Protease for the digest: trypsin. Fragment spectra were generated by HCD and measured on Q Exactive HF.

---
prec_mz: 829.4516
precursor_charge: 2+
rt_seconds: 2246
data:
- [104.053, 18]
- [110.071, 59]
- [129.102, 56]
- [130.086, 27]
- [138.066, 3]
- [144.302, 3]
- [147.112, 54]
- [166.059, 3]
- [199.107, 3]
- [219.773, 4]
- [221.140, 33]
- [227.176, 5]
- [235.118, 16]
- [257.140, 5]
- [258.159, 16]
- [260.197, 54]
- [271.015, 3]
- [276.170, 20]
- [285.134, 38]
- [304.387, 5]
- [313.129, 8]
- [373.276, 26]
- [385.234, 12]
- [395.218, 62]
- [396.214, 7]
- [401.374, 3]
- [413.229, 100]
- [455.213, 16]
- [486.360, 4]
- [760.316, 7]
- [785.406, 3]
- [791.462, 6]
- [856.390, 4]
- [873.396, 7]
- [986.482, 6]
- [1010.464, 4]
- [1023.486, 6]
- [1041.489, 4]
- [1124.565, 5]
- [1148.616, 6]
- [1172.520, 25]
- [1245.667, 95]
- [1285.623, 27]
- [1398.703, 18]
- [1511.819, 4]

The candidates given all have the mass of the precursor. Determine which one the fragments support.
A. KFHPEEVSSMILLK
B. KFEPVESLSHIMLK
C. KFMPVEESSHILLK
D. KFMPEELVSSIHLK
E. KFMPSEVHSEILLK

It is A, KFHPEEVSSMILLK. For the b and y ions, the match counts are 14 for A, 5 for B, 9 for C, 5 for D and 9 for E.

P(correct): 0.99
Matched peaks:
  104.053 Imm-M
  110.071 Imm-H
  129.102 y1-H2O
  130.086 y1-NH3
  147.112 y1
  227.176 int(IL)
  235.118 int(HP)
  257.140 int(FH-CO)
  258.159 b2-H2O
  260.197 y2
  276.170 b2
  285.134 int(FH)
  373.276 y3
  385.234 a3
  395.218 b3-H2O
  413.229 b3
  455.213 int(PEEV)
  486.360 y4
  791.462 y7
  1023.486 b9-H2O
  1041.489 b9
  1148.616 y10
  1172.520 b10
  1245.667 y11
  1285.623 b11
  1398.703 b12
  1511.819 b13